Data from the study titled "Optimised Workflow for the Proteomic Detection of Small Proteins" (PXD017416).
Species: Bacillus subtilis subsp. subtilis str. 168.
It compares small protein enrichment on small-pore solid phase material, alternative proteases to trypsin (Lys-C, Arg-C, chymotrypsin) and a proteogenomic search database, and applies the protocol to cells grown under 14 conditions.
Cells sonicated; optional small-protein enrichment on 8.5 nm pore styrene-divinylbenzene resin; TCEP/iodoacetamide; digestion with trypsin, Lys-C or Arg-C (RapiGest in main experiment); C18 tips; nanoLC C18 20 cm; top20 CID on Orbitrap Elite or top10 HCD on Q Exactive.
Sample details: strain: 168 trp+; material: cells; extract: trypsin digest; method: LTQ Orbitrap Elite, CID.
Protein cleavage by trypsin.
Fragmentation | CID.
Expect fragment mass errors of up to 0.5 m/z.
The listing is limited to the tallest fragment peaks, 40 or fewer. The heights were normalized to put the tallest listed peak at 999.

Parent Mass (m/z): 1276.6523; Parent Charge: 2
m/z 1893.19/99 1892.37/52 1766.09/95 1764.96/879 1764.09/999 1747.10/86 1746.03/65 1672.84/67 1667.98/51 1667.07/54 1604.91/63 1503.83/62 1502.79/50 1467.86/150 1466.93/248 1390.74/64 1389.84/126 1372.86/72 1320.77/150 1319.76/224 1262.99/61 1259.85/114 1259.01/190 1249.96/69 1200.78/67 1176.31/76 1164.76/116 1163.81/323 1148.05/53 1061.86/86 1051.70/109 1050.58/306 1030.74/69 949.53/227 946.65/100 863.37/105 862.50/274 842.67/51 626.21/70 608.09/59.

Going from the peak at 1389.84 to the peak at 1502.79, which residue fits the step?
A difference of 112.95 is observed; it matches leucine or isoleucine (L/I), residue mass 113.08.

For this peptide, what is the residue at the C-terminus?
Arginine, R.

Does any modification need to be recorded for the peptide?
No, there is none to report.

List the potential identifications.
1) NSGTATEKPSLFGVITSPSVQFER [near certain, 99%]

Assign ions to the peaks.
  862.50 y7
  949.53 y8
  1050.58 y9
  1163.81 y10
  1319.76 y12
  1466.93 y13
  1667.07 y15
  1764.09 y16
  946.65 y17(2+)
  1061.86 y19(2+)
  1176.31 y22(2+)
  1389.84 b14
  1502.79 b15
  1746.03 y16-18
  1372.86 b14-17
  1672.84 b17-18
  863.37 y7 iso1
  1051.70 y9 iso1
  1164.76 y10 iso1
  1320.77 y12 iso1
  1390.74 b14 iso1
  1467.86 y13 iso1
  1667.98 y15 iso1
  1764.96 y16 iso1

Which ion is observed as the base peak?
The signal at m/z 1764.09 is annotated y16: the last 16 residues (PSLFGVITSPSVQFER), charge 1+.

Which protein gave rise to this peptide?
Membrane protein YknW (yknW, O31709), residues 8 to 31.

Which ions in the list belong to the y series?
y7, y8, y9, y10, y12, y13, y15, y16, y17, y19 and y22.

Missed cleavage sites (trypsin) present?
No missed sites.